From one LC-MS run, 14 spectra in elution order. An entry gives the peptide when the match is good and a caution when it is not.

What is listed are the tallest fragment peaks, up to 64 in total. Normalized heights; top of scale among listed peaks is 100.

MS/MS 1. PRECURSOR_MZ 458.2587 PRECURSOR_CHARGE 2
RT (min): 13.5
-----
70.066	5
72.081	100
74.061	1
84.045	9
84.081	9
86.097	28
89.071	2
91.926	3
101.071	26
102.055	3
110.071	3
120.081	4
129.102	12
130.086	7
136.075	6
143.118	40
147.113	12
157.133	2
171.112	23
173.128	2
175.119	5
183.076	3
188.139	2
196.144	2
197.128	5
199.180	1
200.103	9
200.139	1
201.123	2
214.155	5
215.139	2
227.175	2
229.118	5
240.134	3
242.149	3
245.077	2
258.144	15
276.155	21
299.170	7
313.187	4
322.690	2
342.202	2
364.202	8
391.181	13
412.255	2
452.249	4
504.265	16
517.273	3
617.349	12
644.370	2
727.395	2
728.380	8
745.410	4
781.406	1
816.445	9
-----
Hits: no reliable match

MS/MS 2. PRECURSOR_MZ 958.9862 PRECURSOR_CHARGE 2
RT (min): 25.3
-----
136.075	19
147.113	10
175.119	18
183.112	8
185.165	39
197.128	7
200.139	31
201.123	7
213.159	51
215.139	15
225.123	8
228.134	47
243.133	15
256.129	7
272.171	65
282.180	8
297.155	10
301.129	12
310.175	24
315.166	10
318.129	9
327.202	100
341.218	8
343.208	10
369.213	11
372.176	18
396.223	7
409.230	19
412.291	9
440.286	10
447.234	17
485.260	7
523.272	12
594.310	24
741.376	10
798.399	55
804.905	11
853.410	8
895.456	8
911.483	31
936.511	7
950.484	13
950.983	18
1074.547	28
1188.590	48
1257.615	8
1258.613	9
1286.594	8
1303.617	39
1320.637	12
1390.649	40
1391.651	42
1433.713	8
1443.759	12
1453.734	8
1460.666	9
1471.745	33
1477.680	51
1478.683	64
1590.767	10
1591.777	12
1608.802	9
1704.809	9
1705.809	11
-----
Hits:
* VLNLSSN[+0.9840]NYLGFANHPR: fairly confident, 85%
* VINLSSN[+0.9840]NYLGFANHPR: doubtful, 10%
The I/L forms fit the peaks equally well.
Mods: deamidation on N7
Peaks accounted for under the best match:
- y1, 175.12
- y2, 272.17
- y3, 409.23
- y4, 523.27
- y5, 594.31
- y6, 741.38
- y7, 798.40
- y8, 911.48
- y9, 1074.55
- y10, 1188.59
- y11, 1303.62
- y12, 1390.65
- y13, 1477.68
- y14, 1590.77
- y15, 1704.81
- b2, 213.16
- b3, 327.20
- b4, 440.29
- y11-NH3, 1286.59
- b3-NH3, 310.18
- a2, 185.17
- a4, 412.29
- int. LS-H2O, 183.11
- int. LN-CO, 200.14
- int. LS, 201.12
- int. LN, 228.13
- int. NLS-H2O, 297.16
- int. NLS, 315.17
- int. LNL, 341.22
- immonium Y, 136.08
- y12 13C, 1391.65
- y13 13C, 1478.68
- y14 13C, 1591.78
- y15 13C, 1705.81

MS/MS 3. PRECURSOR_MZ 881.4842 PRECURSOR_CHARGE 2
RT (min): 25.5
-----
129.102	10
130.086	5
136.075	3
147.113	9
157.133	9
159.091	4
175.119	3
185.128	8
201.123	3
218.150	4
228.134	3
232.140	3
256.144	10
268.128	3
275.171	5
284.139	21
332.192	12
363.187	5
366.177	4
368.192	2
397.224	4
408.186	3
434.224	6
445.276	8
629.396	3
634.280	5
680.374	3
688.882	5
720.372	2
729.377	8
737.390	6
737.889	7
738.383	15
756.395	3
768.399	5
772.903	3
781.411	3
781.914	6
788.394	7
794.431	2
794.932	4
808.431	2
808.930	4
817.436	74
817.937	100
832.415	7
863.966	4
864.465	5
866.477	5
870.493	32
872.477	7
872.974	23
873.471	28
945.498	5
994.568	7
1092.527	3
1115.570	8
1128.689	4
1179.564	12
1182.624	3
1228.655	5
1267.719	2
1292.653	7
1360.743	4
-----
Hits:
* ALSNPERPFVAILGGAK, carrying a sodium ion in place of a proton (+21.982 Da) at an undetermined site: fairly confident, 90%
Source protein: Phosphoglycerate kinase (pgk, A3DBQ0)
Peaks accounted for:
- y1, 147.11
- y2, 218.15
- y3, 275.17
- y4, 332.19
- y5, 445.28
- y7, 629.40
- y11, 1128.69
- y13++, 688.88
- b2, 185.13
- b6, 634.28
- b16++, 808.43
- y1-H2O, 129.10
- y1-NH3, 130.09
- y2-NH3, 201.12
- y13-NH3++, 680.37
- y14-NH3++, 737.39
- b4-H2O, 368.19
- a2, 157.13
- precursor-H2O++, 872.48
- precursor-NH3++, 872.97
- int. LGG, 228.13
- y14-NH3++ 13C, 737.89
- b16++ 13C, 808.93
- precursor-NH3++ 13C, 873.47

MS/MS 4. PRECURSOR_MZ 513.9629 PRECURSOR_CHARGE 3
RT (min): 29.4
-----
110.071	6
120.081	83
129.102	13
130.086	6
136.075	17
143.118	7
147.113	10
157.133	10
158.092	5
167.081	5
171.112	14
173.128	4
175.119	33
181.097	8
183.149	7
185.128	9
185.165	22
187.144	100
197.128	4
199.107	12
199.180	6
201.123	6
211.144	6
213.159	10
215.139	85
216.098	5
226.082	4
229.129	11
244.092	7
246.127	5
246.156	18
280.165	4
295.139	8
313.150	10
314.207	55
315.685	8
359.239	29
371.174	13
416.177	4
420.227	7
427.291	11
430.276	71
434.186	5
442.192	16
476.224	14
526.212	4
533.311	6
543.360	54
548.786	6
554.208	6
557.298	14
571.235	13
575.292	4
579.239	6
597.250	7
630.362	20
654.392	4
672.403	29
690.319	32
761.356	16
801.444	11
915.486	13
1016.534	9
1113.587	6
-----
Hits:
* TLVIPTNEELAIAR: leaning, 75%
Peaks accounted for:
- y1, 175.12
- y2, 246.16
- y3, 359.24
- y4, 430.28
- y5, 543.36
- y6, 672.40
- y7, 801.44
- y8, 915.49
- y9, 1016.53
- y10, 1113.59
- y10++, 557.30
- b2, 215.14
- b3, 314.21
- b4, 427.29
- y1-NH3, 158.09
- y2-NH3, 229.13
- y6-H2O, 654.39
- y10-NH3++, 548.79
- b2-H2O, 197.13
- a2, 187.14
- int. LA-CO, 157.13
- int. PT-CO, 171.11
- int. PT-H2O, 181.10
- int. IP-CO, 183.15
- int. LA, 185.13
- int. LV-CO, 185.17
- int. PT, 199.11
- int. IP, 211.14
- int. LV, 213.16
- int. TN, 216.10
- int. NE-H2O, 226.08
- int. NE, 244.09
- int. PTN-H2O, 295.14
- int. PTN, 313.15
- int. PTNE, 442.19
- int. PTNEE, 571.24

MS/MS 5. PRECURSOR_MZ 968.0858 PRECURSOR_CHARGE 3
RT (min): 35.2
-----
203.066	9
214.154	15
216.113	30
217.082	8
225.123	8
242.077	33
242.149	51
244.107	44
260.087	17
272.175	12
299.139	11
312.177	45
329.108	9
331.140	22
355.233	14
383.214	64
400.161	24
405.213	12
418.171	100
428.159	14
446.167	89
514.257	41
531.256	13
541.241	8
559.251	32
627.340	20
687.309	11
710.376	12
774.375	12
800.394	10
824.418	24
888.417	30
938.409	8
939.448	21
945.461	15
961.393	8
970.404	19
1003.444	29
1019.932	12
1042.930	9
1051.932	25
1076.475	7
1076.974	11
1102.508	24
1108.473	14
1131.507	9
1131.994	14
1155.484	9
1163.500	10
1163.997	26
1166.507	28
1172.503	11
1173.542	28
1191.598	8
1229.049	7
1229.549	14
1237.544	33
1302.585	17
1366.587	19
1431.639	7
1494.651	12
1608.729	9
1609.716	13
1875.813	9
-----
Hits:
* DSGWIQLYSENN[+0.9840]QEAYDNM[+15.9949]LMAHR: tentative, 55%
* DSGWIQLYSEN[+0.9840]NQEAYDNM[+15.9949]LMAHR: doubtful, 30%
* DSGWIQLYSENNQ[+0.9840]EAYDNM[+15.9949]LMAHR: doubtful, 10%
Same sequence; the site is what is uncertain.
Source protein: Pyruvate flavodoxin/ferredoxin oxidoreductase domain protein (Cthe_2392, A3DI15)
Peaks accounted for under the best match:
- y2, 312.18
- y3, 383.21
- y4, 514.26
- y5, 627.34
- y6, 774.38
- y7, 888.42
- y8, 1003.44
- y9, 1166.51
- y10, 1237.54
- y11, 1366.59
- y12, 1494.65
- y16++, 970.40
- y17++, 1051.93
- y18++, 1108.47
- y19++, 1172.50
- y20++, 1229.05
- b2, 203.07
- b3, 260.09
- b4, 446.17
- b5, 559.25
- b6, 687.31
- b7, 800.39
- y6-CH4SO, 710.38
- y7-CH4SO, 824.42
- y8-CH4SO, 939.45
- y9-CH4SO, 1102.51
- y10-CH4SO, 1173.54
- y11-CH4SO, 1302.59
- y16-H2O++, 961.39
- y17-CH4SO++, 1019.93
- y17-H2O++, 1042.93
- y18-CH4SO++, 1076.48
- y19-H2O++, 1163.50
- y19-NH3++, 1164.00
- b3-H2O, 242.08
- b4-H2O, 428.16
- b5-H2O, 541.24
- a4, 418.17
- a5, 531.26
- int. IQ-CO, 214.15
- int. GW-CO, 216.11
- int. SE, 217.08
- int. IQ, 242.15
- int. GW, 244.11
- int. SGW, 331.14
- int. IQL, 355.23
- int. QLY, 405.21
- y18-CH4SO++ 13C, 1076.97
- y20++ 13C, 1229.55

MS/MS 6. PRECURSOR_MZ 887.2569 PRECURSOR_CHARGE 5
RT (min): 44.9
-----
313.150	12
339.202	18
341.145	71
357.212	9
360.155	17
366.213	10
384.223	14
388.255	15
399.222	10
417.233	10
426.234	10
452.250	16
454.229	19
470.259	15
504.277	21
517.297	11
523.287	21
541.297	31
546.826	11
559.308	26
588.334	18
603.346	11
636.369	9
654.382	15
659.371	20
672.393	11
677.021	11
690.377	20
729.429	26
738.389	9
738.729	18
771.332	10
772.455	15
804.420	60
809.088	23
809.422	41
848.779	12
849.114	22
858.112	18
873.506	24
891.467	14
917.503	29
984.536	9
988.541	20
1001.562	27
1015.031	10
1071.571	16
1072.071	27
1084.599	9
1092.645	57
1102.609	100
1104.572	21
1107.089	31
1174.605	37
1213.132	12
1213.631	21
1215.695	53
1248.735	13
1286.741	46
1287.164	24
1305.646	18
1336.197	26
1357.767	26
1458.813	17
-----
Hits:
* ELTLAAHHVNSHAIHHFLIAPDFVPENLMADAINSVSEIR isolated at M+3: leaning, 75%
* ELTLAAHHVNSHAIHHFLIAPDFVPEN[+0.9840]LMADAINSVSEIR isolated at M+2: doubtful, 10%
Either deamidation, or the instrument picked a heavier isotope.
Source protein: Coenzyme F420 hydrogenase subunit alpha (frhA, P19496)
Peaks accounted for under the best match:
- y4, 504.28
- y5, 603.35
- y6, 690.38
- y7, 804.42
- y8, 917.50
- y9, 988.54
- y11, 1174.61
- y12, 1305.65
- b18++, 1015.03
- b18+++, 677.02
- b19++, 1071.57
- b20++, 1107.09
- b20+++, 738.39
- b22++, 1213.13
- b22+++, 809.09
- b23+++, 858.11
- b24++, 1336.20
- int. PEN, 341.15
- int. TLAA, 357.21
- int. PDF, 360.16
- int. PENL, 454.23
- b20+++ 13C, 738.73
- b22+++ 13C, 809.42
- b19++ 13C, 1072.07
- b22++ 13C, 1213.63

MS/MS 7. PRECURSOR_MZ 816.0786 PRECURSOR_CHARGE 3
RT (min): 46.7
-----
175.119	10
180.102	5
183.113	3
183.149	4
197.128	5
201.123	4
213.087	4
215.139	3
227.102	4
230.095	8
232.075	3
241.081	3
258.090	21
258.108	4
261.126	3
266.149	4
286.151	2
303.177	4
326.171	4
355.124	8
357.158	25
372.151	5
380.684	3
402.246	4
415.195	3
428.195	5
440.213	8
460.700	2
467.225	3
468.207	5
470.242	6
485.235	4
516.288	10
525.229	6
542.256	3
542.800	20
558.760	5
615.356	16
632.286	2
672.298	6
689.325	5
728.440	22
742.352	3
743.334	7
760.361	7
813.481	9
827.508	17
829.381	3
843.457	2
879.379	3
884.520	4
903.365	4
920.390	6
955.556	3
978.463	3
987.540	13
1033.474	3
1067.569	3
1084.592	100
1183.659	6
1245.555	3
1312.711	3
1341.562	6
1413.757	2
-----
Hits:
* QENIGFAC[+57.0215]LTEVPC[+71.0371]VVVNVQR: leaning, 70%
Peaks accounted for:
- y1, 175.12
- y2, 303.18
- y3, 402.25
- y4, 516.29
- y5, 615.36
- y8, 987.54
- y9, 1084.59
- y9++, 542.80
- y10, 1183.66
- y11, 1312.71
- y12, 1413.76
- b2, 258.11
- b3, 372.15
- b4, 485.24
- b5, 542.26
- b6, 689.33
- b7, 760.36
- b8, 920.39
- b9, 1033.47
- y2-NH3, 286.15
- y9-NH3, 1067.57
- b2-NH3, 241.08
- b3-NH3, 355.12
- b4-H2O, 467.23
- b4-NH3, 468.21
- b5-NH3, 525.23
- b6-NH3, 672.30
- b7-H2O, 742.35
- b7-NH3, 743.33
- b8-NH3, 903.37
- b11-H2O, 1245.56
- int. VP, 197.13
- int. LT, 215.14
- int. AC[+57.0215], 232.08
- int. EVP, 326.17
- int. VPC[+71.0371]V, 470.24

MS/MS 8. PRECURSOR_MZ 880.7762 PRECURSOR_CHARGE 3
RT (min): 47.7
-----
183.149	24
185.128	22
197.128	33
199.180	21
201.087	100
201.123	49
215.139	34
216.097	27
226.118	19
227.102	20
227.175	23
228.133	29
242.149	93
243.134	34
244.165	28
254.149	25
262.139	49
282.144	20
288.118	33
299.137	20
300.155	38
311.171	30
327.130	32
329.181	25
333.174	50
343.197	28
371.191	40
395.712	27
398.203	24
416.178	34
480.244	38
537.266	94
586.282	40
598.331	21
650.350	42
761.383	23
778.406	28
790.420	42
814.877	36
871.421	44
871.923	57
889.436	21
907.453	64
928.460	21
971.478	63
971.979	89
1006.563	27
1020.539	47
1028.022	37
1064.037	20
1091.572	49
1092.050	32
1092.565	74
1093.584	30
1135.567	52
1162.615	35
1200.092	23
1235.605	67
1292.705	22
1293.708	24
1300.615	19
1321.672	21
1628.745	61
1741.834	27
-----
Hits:
* AVAESGAISIIGGGDSAAAIEQLGFADK + a sodium ion in place of a proton (+21.982 Da) (site open): fairly confident, 90%
Source protein: Phosphoglycerate kinase (pgk, A3DBQ0)
Peaks accounted for:
- y2, 262.14
- y3, 333.17
- y4, 480.24
- y5, 537.27
- y6, 650.35
- y7, 778.41
- y8, 907.45
- y9, 1020.54
- y10, 1091.57
- y11, 1162.62
- y17, 1628.75
- y17++, 814.88
- y18, 1741.83
- y18++, 871.42
- y20++, 971.48
- y21++, 1028.02
- y23++, 1092.05
- y24++, 1135.57
- y25++, 1200.09
- y26++, 1235.61
- b3, 242.15
- b4, 371.19
- b7, 586.28
- y7-NH3, 761.38
- y8-H2O, 889.44
- a4, 343.20
- int. AI, 185.13
- int. II-CO, 199.18
- int. AE, 201.09
- int. IS, 201.12
- int. IE-CO, 215.14
- int. SGA, 216.10
- int. II, 227.18
- int. IGG, 228.13
- int. IE, 243.13
- int. VAE-H2O, 282.14
- int. AES, 288.12
- int. VAE, 300.16
- int. SGAI, 329.18
- y18++ 13C, 871.92
- y20++ 13C, 971.98

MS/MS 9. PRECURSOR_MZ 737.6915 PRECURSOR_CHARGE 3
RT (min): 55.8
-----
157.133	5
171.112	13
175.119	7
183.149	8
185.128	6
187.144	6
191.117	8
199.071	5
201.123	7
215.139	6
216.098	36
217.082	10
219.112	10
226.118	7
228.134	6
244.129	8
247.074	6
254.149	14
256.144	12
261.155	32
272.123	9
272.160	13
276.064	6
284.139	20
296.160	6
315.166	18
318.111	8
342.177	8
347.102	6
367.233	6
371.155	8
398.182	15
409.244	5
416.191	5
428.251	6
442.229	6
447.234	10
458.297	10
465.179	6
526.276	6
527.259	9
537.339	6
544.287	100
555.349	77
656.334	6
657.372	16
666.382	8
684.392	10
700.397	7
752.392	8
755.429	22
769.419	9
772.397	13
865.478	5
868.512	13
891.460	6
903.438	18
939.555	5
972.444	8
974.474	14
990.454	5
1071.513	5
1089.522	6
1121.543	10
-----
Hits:
* GLTLC[+57.0215]DATSAVFAMDIPWNK isolated at M+1: confident, 99%
Mods: carbamidomethylation on C5; Source protein: phosphoserine transaminase (Cthe_0295, A3DC54)
Peaks accounted for:
- y2, 261.16
- y3, 447.23
- y4, 544.29
- y5, 657.37
- y6, 772.40
- y7, 903.44
- y8, 974.47
- y9, 1121.54
- b2, 171.11
- b3, 272.16
- b10, 990.45
- b11, 1089.52
- y2-NH3, 244.13
- y4-H2O, 526.28
- b3-H2O, 254.15
- b4-H2O, 367.23
- b5-H2O, 527.26
- b10-H2O, 972.44
- b11-H2O, 1071.51
- int. AMD, 318.11
- int. C[+57.0215]DA, 347.10
- int. PWN, 398.18
- int. FAMD, 465.18

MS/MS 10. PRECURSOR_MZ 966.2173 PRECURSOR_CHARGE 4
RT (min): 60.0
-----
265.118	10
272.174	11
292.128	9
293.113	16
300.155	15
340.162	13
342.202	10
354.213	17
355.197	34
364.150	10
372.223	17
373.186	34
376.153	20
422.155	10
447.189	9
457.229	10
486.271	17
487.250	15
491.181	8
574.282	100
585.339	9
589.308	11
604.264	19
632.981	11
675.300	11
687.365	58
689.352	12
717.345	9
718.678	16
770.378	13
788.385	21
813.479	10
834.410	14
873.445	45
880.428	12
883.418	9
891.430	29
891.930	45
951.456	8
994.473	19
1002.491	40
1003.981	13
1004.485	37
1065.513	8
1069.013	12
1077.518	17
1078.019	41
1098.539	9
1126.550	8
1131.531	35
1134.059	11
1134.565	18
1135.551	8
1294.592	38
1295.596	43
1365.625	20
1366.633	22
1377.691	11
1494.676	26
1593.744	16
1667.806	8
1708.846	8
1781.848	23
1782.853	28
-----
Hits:
* LDIDM[+15.9949]IAPSHGPIYQNPDFIIEAYEEWISDQPK isolated at M+1: confident, 99%
Mods: oxidation on M5; Source protein: Nitric oxide reductase (Type A flavoprotein FprA) (FMNprotein fprA) (Flavoprotein A) (COPRO5265_0164, B5Y6Y8)
Peaks accounted for:
- y3, 372.22
- y4, 487.25
- y5, 574.28
- y6, 687.37
- y7, 873.45
- y8, 1002.49
- y9, 1131.53
- y10, 1294.59
- y11, 1365.63
- y12, 1494.68
- y29+++, 1135.55
- b3, 342.20
- b4, 457.23
- b5, 604.26
- b6, 717.35
- b7, 788.39
- b14++, 770.38
- b15, 1667.81
- b15++, 834.41
- b16, 1781.85
- b16++, 891.43
- y3-H2O, 354.21
- y3-NH3, 355.20
- a6, 689.35
- int. YE-CO, 265.12
- int. YQ, 292.13
- int. YE, 293.11
- int. QNP, 340.16
- int. EAY, 364.15
- int. IDM[+15.9949], 376.15
- int. YEE, 422.16
- int. DM[+15.9949]IA, 447.19
- int. DIDM[+15.9949], 491.18
- int. PSHGPI, 589.31
- b16++ 13C, 891.93
- y10 13C, 1295.60
- y11 13C, 1366.63
- b16 13C, 1782.85

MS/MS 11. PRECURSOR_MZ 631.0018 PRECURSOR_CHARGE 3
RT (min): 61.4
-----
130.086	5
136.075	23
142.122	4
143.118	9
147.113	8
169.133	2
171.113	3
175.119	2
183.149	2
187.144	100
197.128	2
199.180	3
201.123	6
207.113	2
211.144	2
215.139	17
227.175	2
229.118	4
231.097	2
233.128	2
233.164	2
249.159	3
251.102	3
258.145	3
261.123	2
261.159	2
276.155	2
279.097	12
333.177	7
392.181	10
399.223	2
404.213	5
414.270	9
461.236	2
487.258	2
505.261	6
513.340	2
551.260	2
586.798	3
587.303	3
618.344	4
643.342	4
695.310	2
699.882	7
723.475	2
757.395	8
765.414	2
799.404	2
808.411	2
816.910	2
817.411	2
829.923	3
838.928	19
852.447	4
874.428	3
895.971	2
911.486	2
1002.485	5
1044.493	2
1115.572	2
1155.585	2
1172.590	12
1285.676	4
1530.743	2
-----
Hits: no peptide assigned

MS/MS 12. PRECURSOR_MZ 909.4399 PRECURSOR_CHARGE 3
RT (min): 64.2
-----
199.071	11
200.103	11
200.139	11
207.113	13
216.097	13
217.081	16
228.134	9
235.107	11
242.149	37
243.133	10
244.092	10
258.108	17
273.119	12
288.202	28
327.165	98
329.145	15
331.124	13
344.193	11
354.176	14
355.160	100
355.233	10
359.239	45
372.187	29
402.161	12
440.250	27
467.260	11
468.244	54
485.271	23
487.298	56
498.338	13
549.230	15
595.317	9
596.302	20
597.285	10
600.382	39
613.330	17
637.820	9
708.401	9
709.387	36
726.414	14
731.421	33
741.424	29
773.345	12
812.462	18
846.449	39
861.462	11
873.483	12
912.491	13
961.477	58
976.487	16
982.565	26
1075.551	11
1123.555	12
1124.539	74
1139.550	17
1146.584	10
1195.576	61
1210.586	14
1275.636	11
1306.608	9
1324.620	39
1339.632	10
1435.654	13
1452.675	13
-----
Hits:
* Q[+0.9840]AGVIQLFSENAQEAYDNM[+15.9949]IQAIR: tentative, 40%
* QAGVIQ[+0.9840]LFSENAQEAYDNM[+15.9949]IQAIR: doubtful, 20%
* QAGVIQLFSENAQ[+0.9840]EAYDNM[+15.9949]IQAIR: doubtful, 10%
* QAGVIQLFSEN[+0.9840]AQEAYDNM[+15.9949]IQAIR: doubtful, 10%
Same sequence; the site is what is uncertain.
Source protein: Pyruvate synthase subunit PorA (porA, F4LRY4)
Peaks accounted for under the best match:
- y2, 288.20
- y3, 359.24
- y4, 487.30
- y5, 600.38
- y7, 861.46
- y8, 976.49
- y9, 1139.55
- y10, 1210.59
- y11, 1339.63
- b3, 258.11
- y8-CH4SO, 912.49
- y9-CH4SO, 1075.55
- y10-CH4SO, 1146.58
- y10-NH3++, 597.29
- y11-CH4SO, 1275.64

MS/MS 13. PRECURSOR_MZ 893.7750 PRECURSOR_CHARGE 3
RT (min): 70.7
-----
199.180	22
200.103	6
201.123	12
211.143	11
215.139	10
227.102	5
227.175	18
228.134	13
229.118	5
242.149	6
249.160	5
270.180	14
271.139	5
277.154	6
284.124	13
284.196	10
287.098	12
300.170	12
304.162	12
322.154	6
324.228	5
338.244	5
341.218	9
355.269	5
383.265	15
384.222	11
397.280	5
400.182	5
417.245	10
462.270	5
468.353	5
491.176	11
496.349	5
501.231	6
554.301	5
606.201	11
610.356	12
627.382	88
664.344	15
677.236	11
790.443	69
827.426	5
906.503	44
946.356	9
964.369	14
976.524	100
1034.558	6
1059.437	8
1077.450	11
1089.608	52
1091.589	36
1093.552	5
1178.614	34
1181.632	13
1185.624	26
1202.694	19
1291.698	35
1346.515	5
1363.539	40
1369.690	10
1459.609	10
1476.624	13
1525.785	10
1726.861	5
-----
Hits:
* APDYDDWTLNGDIILWYPLLER isolated at M+1: fairly confident, 95%
Mods: none; Source protein: Aspartate--ammonia ligase (asnA, A3DBI1)
Peaks accounted for:
- y2, 304.16
- y3, 417.25
- y5, 627.38
- y6, 790.44
- y7, 976.52
- y8, 1089.61
- y9, 1202.69
- b3, 284.12
- b6, 677.24
- b8, 964.37
- b9, 1077.45
- b12, 1363.54
- b13, 1476.62
- y5-NH3, 610.36
- b8-H2O, 946.36
- b9-H2O, 1059.44
- b12-NH3, 1346.52
- b13-NH3, 1459.61
- int. II-CO, 199.18
- int. DI-CO, 201.12
- int. PL, 211.14
- int. TL, 215.14
- int. II, 227.18
- int. LN, 228.13
- int. DI, 229.12
- int. NGD, 287.10
- int. LW, 300.17
- int. PLL, 324.23
- int. LNGD, 400.18
- int. PDYD, 491.18
- int. PDYDD, 606.20

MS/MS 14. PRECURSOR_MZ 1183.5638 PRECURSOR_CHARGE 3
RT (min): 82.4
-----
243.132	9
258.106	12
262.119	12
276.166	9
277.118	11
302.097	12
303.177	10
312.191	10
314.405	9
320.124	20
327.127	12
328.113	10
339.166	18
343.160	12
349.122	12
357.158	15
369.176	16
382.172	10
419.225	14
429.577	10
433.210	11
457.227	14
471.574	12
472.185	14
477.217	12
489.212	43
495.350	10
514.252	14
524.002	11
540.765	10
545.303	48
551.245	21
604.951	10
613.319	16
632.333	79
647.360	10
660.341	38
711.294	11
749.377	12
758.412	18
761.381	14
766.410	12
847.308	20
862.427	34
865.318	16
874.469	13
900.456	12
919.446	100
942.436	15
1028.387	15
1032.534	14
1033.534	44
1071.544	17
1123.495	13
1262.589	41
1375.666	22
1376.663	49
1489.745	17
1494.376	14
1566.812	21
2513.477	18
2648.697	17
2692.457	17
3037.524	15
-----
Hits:
* DGEFEDTAYSDIFNVELLIIDDLGTESPTATR isolated at M+2: fairly confident, 85%
Mods: none; Source protein: AAA ATPase (Cthe_2418, A3DI41)
Peaks accounted for:
- y2, 276.17
- y5, 545.30
- y6, 632.33
- y7, 761.38
- y8, 862.43
- y9, 919.45
- y10, 1032.53
- y12, 1262.59
- y13, 1375.67
- b3, 302.10
- b8, 865.32
- b9, 1028.39
- b8-H2O, 847.31
- int. NVE, 343.16
- int. IIDD, 457.23
- y10 13C, 1033.53
- y13 13C, 1376.66

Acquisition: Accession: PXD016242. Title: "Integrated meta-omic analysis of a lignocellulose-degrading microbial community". Protein cleavage by trypsin. Which instrument and fragmentation? Q Exactive and HCD.